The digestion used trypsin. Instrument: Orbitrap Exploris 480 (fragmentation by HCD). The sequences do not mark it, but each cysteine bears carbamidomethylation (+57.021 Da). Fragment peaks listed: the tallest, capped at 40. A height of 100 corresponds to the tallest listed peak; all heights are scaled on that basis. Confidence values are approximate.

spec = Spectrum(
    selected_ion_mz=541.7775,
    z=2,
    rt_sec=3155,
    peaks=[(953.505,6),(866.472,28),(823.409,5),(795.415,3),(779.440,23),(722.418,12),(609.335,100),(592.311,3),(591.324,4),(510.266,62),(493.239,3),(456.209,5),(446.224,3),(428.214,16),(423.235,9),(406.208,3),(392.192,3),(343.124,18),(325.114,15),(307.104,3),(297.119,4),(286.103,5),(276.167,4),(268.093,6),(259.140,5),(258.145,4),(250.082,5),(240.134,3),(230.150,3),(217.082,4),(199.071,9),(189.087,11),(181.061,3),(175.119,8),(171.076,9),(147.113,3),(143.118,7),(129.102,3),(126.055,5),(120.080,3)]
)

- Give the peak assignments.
  175.12 y1
276.17 y2
423.24 y3
510.27 y4
609.34 y5
722.42 y6
779.44 y7
866.47 y8
953.51 y9
217.08 b2
259.14 y2-NH3
406.21 y3-NH3
493.24 y4-NH3
591.32 y5-H2O
592.31 y5-NH3
199.07 b2-H2O
286.10 b3-H2O
343.12 b4-H2O
456.21 b5-H2O
189.09 a2
240.13 int SGI-H2O
258.15 int SGI
120.08 Imm-F

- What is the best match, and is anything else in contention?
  {"ESSGIVSFTR": 0.99}

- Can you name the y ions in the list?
  y1, y2, y3, y4, y5, y6, y7, y8 and y9.

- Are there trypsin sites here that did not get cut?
  No missed sites.

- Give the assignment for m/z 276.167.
  m/z 276.167, ion y2, the last 2 residues (TR), charge 1+.

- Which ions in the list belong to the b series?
  b2.